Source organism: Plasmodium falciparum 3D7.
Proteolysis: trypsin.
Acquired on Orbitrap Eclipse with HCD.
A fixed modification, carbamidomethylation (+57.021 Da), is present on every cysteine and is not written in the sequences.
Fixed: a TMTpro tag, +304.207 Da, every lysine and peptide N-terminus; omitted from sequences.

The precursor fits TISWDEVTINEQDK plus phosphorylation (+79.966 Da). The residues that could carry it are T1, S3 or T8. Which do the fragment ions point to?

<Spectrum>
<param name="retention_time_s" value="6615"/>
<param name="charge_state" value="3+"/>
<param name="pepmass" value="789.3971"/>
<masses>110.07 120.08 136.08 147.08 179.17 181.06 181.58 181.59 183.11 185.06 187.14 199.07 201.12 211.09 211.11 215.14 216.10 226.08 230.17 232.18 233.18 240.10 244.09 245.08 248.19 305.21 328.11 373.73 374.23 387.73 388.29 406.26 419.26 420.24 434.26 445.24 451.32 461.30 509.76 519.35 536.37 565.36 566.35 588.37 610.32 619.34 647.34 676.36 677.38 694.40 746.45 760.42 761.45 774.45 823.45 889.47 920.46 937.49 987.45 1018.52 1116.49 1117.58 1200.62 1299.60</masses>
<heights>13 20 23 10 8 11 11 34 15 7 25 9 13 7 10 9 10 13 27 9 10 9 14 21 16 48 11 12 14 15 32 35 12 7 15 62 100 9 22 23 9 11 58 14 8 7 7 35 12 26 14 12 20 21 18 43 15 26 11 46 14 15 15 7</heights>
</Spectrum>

A modification at S3 accounts for b1 at 406.26 and b2 at 519.35, whereas one at T1 does not. Evidence: b5 at 987.45 and b6 at 1116.49. Fits S3. Does not fit T8. Modified at S3: TIS(ph)WDEVTINEQDK.

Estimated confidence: confident
Ion assignments: 305.21 (whole tag); 406.26 (b1); 451.32 (y1); 519.35 (b2); 566.35 (y2); 588.37 (b3-H3PO4); 677.38 (y3-NH3); 694.40 (y3); 774.45 (b4-H3PO4); 823.45 (y4); 889.47 (b5-H3PO4); 920.46 (y5-NH3); 937.49 (y5); 987.45 (b5); 1018.52 (b6-H3PO4); 1116.49 (b6); 1117.58 (b7-H3PO4)